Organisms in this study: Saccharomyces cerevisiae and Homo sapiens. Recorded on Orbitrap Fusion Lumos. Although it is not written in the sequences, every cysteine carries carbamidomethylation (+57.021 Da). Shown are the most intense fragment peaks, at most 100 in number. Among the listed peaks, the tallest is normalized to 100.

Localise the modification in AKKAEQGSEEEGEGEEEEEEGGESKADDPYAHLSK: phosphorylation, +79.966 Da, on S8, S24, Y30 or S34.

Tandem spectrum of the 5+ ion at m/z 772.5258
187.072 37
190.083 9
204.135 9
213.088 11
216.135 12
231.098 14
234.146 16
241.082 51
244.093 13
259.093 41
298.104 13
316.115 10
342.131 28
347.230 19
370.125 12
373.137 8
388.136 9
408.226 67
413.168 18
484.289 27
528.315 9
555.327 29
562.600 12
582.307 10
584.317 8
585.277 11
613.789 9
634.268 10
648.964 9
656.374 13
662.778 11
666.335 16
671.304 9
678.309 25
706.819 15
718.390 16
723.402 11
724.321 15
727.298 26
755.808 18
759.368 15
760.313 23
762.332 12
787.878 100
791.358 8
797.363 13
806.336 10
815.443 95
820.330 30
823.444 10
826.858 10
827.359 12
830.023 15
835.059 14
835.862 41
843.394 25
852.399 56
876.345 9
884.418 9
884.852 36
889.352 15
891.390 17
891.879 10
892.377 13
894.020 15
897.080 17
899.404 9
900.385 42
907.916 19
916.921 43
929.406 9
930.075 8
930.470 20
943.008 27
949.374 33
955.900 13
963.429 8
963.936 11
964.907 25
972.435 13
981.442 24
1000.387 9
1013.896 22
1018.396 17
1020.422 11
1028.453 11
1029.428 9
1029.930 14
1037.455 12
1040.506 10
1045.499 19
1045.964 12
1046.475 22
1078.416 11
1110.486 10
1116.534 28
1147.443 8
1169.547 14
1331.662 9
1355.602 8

The location is S8: AKKAEQGS(ph)EEEGEGEEEEEEGGESKADDPYAHLSK. Ion(s) y15++ at 787.878, y16++ at 852.399 and y17++ at 916.921: match for S8, no match for S24. The site that agrees with y7++ at 408.226, y15++ at 787.878 and y7 at 815.443 is S8 and not Y30. ion(s): y7++ at 408.226, y15++ at 787.878 and y7 at 815.443 | fits: S8 | does not fit: S34.

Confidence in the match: confident
Ion assignments: {"int EG": 187.072, "int DP": 213.088, "y2-H2O": 216.135, "int EE-CO": 231.098, "y2": 234.146, "int EE-H2O": 241.082, "int GEG": 244.093, "int EE": 259.093, "int EEG-H2O": 298.104, "int EEG": 316.115, "y3": 347.230, "int EEE-H2O": 370.125, "int EGEG": 373.137, "int EEE": 388.136, "y7++": 408.226, "y4": 484.289, "b5": 528.315, "y5": 555.327, "int PYAHL": 582.307, "b11-H3PO4++": 585.277, "b12-H3PO4++": 613.789, "b11++": 634.268, "b6": 656.374, "b12++": 662.778, "y12++": 666.335, "b13-H3PO4++": 678.309, "b14-H3PO4++": 706.819, "y6": 718.390, "b13++": 727.298, "b14++": 755.808, "y14++": 759.368, "y15++": 787.878, "y7": 815.443, "b15++": 820.330, "b16-H3PO4++": 835.862, "y16-H2O++": 843.394, "y16++": 852.399, "b16-NH3++": 876.345, "b16++": 884.852, "b17-H3PO4++": 900.385, "y17-H2O++": 907.916, "y17++": 916.921, "y8": 930.470, "b17++": 949.374, "b18-H3PO4++": 964.907, "y18-H2O++": 972.435, "y18++": 981.442, "b18++": 1013.896, "b19-H3PO4++": 1029.428, "b19-H3PO4++ isotope": 1029.930, "y19-NH3++": 1037.455, "b10-H3PO4": 1040.506, "y9": 1045.499, "y19++": 1045.964, "y19++ isotope": 1046.475, "b19++": 1078.416, "y20++": 1110.486, "y10": 1116.534, "b11-H3PO4": 1169.547, "y12": 1331.662, "b13-H3PO4": 1355.602}